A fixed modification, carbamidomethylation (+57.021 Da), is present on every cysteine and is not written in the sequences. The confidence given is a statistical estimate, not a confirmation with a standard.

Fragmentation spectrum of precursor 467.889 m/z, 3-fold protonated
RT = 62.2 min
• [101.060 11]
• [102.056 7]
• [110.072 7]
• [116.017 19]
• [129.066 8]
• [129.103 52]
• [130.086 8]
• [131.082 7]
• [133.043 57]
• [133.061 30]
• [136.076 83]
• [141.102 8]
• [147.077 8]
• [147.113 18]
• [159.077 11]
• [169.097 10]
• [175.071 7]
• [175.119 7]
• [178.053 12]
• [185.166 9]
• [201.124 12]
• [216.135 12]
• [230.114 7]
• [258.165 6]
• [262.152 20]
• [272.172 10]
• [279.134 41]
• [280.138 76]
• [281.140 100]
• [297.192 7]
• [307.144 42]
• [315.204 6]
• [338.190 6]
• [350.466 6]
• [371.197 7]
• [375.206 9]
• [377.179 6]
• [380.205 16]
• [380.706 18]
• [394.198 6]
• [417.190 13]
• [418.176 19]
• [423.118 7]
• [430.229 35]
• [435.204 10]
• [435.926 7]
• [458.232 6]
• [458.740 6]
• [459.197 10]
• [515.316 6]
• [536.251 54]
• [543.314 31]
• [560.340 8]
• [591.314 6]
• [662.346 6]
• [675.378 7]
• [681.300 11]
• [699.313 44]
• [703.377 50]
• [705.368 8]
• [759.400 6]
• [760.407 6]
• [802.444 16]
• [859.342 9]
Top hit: SKVDICYTQCK 99%
Formula: C58H96N16O20S2
Intensity explained: 44%
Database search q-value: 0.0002
From protein: Anaphase-promoting complex subunit CDC16 (CDC16, P09798)
Measured neutral mass: 1400.645 Da
Order not fixed by the main ion series: S1-K2
Ion assignments:
• [101.060 11] "n/a"
• [102.056 7] "n/a"
• [110.072 7] "n/a"
• [116.017 19] "n/a"
• [129.066 8] "n/a"
• [129.103 52] "y1-H2O"
• [130.086 8] "y1-NH3"
• [131.082 7] "n/a"
• [133.043 57] "immonium C(cam)"
• [133.061 30] "n/a"
• [136.076 83] "immonium Y"
• [141.102 8] "n/a"
• [147.077 8] "n/a"
• [147.113 18] "y1"
• [159.077 11] "n/a"
• [169.097 10] "n/a"
• [175.071 7] "n/a"
• [175.119 7] "n/a"
• [178.053 12] "n/a"
• [185.166 9] "n/a"
• [201.124 12] "n/a"
• [216.135 12] "b2"
• [230.114 7] "n/a"
• [258.165 6] "n/a"
• [262.152 20] "n/a"
• [272.172 10] "n/a"
• [279.134 41] "n/a"
• [280.138 76] "n/a"
• [281.140 100] "n/a"
• [297.192 7] "b3-H2O"
• [307.144 42] "y2"
• [315.204 6] "b3"
• [338.190 6] "n/a"
• [350.466 6] "n/a"
• [371.197 7] "n/a"
• [375.206 9] "n/a"
• [377.179 6] "n/a"
• [380.205 16] "n/a"
• [380.706 18] "n/a"
• [394.198 6] "n/a"
• [417.190 13] "y3-H2O"
• [418.176 19] "y3-NH3"
• [423.118 7] "n/a"
• [430.229 35] "b4"
• [435.204 10] "y3"
• [435.926 7] "n/a"
• [458.232 6] "n/a"
• [458.740 6] "n/a"
• [459.197 10] "n/a"
• [515.316 6] "a5"
• [536.251 54] "y4"
• [543.314 31] "b5"
• [560.340 8] "n/a"
• [591.314 6] "n/a"
• [662.346 6] "n/a"
• [675.378 7] "n/a"
• [681.300 11] "y5-H2O"
• [699.313 44] "y5"
• [703.377 50] "n/a"
• [705.368 8] "n/a"
• [759.400 6] "n/a"
• [760.407 6] "n/a"
• [802.444 16] "n/a"
• [859.342 9] "y6"

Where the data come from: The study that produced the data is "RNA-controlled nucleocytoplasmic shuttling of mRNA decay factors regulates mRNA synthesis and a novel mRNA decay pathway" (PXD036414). Species sampled: Saccharomyces cerevisiae. Sample details: treatment: anti-FLAG pull-down (bait Xrn1-FLAG); extract: SDS-PAGE in-gel tryptic digest. The sample was digested using trypsin. Precursors were fragmented using HCD; instrument: Q Exactive.